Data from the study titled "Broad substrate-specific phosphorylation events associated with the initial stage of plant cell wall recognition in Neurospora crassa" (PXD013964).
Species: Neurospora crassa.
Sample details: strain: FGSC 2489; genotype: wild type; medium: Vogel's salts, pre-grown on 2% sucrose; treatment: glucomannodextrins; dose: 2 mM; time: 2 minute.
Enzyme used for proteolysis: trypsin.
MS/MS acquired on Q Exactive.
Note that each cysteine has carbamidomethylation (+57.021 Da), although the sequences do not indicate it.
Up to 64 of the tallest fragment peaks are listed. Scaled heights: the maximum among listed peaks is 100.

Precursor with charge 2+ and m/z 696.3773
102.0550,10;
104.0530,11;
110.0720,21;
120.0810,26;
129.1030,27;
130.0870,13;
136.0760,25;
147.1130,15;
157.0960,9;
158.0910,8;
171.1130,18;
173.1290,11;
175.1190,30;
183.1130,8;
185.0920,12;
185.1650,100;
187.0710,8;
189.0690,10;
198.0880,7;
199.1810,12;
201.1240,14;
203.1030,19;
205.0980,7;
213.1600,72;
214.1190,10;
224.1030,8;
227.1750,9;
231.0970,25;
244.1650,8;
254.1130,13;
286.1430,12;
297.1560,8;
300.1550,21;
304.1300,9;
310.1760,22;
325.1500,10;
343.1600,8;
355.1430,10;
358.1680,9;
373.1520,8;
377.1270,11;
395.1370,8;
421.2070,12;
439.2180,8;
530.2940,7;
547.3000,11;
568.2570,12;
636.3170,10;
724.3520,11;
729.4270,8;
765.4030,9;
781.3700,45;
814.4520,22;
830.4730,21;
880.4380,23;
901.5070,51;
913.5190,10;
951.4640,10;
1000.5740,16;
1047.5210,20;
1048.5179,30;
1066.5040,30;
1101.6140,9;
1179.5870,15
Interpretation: VLLGEVGGVEEYK
Match confidence: near certain, 99%
Modifications: none
Molecular formula: C63H102N14O21
Monoisotopic mass: 1390.7344 Da
Matched intensity: 44%
Backbone bonds with an ion: 9 of 12
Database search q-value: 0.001
Protein match: Probable ATP-citrate synthase subunit 1 (B14D6.310, Q8X097)
Species: Neurospora crassa
Neutral mass: 1390.740 Da
Termini: one end was not made by the enzyme
Stretches of unproven order: V1-L2, G4-E5, G8-V9
Ions assigned: y(1) (147.11) | y(2) (310.18) | y(3) (439.22) | y(4) (568.26) | y(6) (724.35) | y(7) (781.37) | y(8) (880.44) | y(10) (1066.50) | y(11) (1179.59) | b(2) (213.16) | y(1)-H2O (129.10) | y(1)-NH3 (130.09) | y(3)-H2O (421.21) | a(2) (185.17) | internal-VGG (214.12) | internal-LGE (300.16) | internal-GEVG (343.16) | imm. E (102.06) | imm. Y (136.08)